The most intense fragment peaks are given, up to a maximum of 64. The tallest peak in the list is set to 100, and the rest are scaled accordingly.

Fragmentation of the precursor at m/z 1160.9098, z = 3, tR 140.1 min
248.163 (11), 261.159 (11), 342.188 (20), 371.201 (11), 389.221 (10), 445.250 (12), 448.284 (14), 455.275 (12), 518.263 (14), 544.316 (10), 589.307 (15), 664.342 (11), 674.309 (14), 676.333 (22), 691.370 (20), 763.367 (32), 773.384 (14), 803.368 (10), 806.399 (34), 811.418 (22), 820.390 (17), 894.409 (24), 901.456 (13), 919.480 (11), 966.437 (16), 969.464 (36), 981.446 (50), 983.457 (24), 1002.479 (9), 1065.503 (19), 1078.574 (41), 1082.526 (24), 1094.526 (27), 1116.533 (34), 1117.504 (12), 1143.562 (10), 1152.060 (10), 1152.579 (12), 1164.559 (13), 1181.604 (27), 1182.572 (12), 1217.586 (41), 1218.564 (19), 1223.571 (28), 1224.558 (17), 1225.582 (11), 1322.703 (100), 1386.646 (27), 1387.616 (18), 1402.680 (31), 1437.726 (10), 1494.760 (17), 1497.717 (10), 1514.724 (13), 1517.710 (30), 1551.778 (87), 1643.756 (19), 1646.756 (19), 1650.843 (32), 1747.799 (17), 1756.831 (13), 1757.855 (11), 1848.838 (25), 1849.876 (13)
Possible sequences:
- IVYSVGAQTTAGWNYLLEQYELSMSSAEQNK [0.90]
Modified residues: none
Elemental formula: C154H234N38O52S
Error: +15.0 ppm
Intensity explained: 24%
Protein: Endoplasmic reticulum aminopeptidase 2 (ERAP2, Q6P179)
Measured neutral mass: 3479.708 Da
Fragment annotation:
ion	m/z
y2 +NK	261.16
y3 +Q	389.22
y4 +E	518.26
y5 +A	589.31
y6 +S	676.33
y7 +S	763.37
y8 +M	894.41
y9 +S	981.45
y10 +L	1094.53
y11 +E	1223.57
y12 +Y	1386.65
y14 +EQ	1643.76
y15 +L	1756.83
y18-NH3(2+)	1065.50
b4-H2O	445.25
b5-H2O	544.32

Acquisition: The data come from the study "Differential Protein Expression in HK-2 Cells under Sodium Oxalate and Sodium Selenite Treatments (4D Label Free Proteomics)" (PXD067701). Organism(s): Homo sapiens. Conditions of this sample: strain: HK-2; material: cells; treatment: sodium oxalate. Protease: trypsin. Instrument: Q Exactive (fragmentation by HCD).